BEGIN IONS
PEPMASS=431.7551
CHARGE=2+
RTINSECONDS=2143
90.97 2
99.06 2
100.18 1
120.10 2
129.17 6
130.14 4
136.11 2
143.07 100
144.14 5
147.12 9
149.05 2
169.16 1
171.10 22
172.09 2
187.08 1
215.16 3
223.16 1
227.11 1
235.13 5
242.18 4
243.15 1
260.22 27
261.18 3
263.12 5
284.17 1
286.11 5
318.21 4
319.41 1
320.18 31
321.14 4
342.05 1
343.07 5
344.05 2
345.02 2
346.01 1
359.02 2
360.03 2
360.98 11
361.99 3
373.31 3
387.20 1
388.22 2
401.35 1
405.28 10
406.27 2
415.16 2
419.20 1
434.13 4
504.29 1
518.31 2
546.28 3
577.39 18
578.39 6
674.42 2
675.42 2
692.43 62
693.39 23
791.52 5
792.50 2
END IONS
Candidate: AVDFGILK (very high)
Formula: C41H67N9O11 | Calculated mass: 861.4960 Da | Precursor error: -0.4 ppm | Protein: cellulase (Ccel_0429, B8I5Z5) | Location: 592-599 | Species: Ruminiclostridium cellulolyticum | Measured neutral mass: 861.496 Da | Peptide ends: one end was not made by the enzyme | Order taken from the database: F4-G5
Peak assignments:
mz,ion
147.12,y1
260.22,y2
373.31,y3
577.39,y5
692.43,y6
791.52,y7
171.10,b2
286.11,b3
129.17,y1-H2O
242.18,y2-H2O
415.16,b4-H2O
143.07,a2
405.28,a4
578.39,y5 13C
693.39,y6 13C
792.50,y7 13C

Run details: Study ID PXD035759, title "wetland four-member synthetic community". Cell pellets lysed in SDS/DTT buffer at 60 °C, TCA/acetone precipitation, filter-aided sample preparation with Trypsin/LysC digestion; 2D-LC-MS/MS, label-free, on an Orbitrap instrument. Recorded for this sample: organism: Ruminiclostridium cellulolyticum + Desulfovibrio vulgaris + Methanospirillum hungatei + Methanosaeta concilii; strain: H10 + Hildenborough + JF-1 + GP6; material: cells (quad-culture cell pellet); medium: modified VM medium with 10 g/L cellulose. Proteolytic enzyme: trypsin. Fragment spectra were generated by HCD and measured on LTQ Orbitrap Elite. Low-resolution MS/MS; allow 0.5 m/z on fragment masses.